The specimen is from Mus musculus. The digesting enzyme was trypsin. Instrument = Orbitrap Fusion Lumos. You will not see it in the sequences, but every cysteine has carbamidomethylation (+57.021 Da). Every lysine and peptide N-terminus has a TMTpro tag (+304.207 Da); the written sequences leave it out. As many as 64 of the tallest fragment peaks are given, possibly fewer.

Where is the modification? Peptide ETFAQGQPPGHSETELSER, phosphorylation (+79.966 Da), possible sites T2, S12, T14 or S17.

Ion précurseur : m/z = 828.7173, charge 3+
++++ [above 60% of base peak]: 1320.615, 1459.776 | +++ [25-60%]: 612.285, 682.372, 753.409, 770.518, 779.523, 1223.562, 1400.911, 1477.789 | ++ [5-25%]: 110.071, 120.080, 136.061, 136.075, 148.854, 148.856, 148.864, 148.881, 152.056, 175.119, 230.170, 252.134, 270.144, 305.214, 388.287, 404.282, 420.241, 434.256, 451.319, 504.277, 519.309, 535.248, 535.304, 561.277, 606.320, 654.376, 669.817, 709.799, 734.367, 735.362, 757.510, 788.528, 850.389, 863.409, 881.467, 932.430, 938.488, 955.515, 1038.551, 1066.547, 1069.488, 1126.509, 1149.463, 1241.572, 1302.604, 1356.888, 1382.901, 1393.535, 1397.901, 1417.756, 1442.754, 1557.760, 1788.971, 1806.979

Fits S12, not T14: y6 at 734.367 and y7 at 863.409. y4 at 504.277, y6 at 734.367 and y7 at 863.409 can be matched with the modification on S12, but not with it on S17. Evidence: b3 at 682.372, b4 at 753.409 and b5 at 881.467. Fits S12. Does not fit T2. Site assignment: S12 (ETFAQGQPPGHS[Phospho]ETELSER).

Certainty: almost certain
Assigned peaks:
mz,ion
175.119,y1
504.277,y4
734.367,y6
863.409,y7
709.799,y12++
434.256,b1
535.304,b2
682.372,b3
753.409,b4
881.467,b5
938.488,b6
1066.547,b7
932.430,y8-H3PO4
1069.488,y9-H3PO4
1149.463,y9-H2O
535.248,y9-H3PO4++
1126.509,y10-H3PO4
1223.562,y11-H3PO4
612.285,y11-H3PO4++
1320.615,y12-H3PO4
654.376,a3
1038.551,a7
252.134,PPG internal
110.071,imm. H
120.080,imm. F
305.214,tag ion